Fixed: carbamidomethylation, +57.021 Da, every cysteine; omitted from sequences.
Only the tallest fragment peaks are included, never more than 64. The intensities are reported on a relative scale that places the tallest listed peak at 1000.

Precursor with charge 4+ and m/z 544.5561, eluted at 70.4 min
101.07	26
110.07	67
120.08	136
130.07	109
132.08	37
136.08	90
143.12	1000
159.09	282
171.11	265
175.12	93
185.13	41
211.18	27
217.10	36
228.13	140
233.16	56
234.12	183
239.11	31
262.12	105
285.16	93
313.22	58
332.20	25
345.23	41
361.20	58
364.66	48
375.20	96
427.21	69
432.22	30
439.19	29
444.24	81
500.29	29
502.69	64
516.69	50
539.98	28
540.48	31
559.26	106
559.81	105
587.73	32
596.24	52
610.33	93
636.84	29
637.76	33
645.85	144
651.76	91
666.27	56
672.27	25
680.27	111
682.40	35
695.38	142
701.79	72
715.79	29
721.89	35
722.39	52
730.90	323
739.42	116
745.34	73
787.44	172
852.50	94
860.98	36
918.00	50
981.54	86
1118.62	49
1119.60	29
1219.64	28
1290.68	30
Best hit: GLGINFLAVATHELGHSLGLR
Assignment confidence: confident
Other contenders: none close
Mods: none
Elemental formula: C98H159N29O27
Monoisotopic mass: 2174.1960 Da
Error: -0.3 ppm
Intensity explained: 68%
Species: Felis catus
Stretches of unproven order: G1-L2, H16-L18, G19-L20
Ion assignments: 110.07: imm H; 120.08: imm F; 143.12: a2; 171.11: b2; 175.12: y1; 185.13: internal-LA; 228.13: b3; 234.12: internal-NF-CO; 239.11: internal-TH; 262.12: internal-NF; 285.16: internal-GIN; 332.20: internal-FLA; 345.23: y3; 375.20: internal-INF; 432.22: internal-GINF; 439.19: internal-ATHE; 559.81: y10²⁺; 610.33: y11²⁺; 636.84: y12-H2O²⁺; 645.85: y12²⁺; 682.40: y6; 695.38: y13²⁺; 721.89: y14-H2O²⁺; 722.39: y7-NH3; 730.90: y14²⁺; 739.42: y7; 787.44: y15²⁺; 852.50: y8; 860.98: y16²⁺; 918.00: y17²⁺; 981.54: y9; 1118.62: y10; 1219.64: y11; 1290.68: y12

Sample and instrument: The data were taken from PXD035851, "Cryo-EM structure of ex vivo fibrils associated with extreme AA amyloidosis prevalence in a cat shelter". The sample analysed here came from Felis catus. The sample: strain: domestic short hair; material: kidney; health: AA amyloidosis with renal failure; setting: animal shelter. For digestion, trypsin was used. Acquired on Q Exactive with HCD.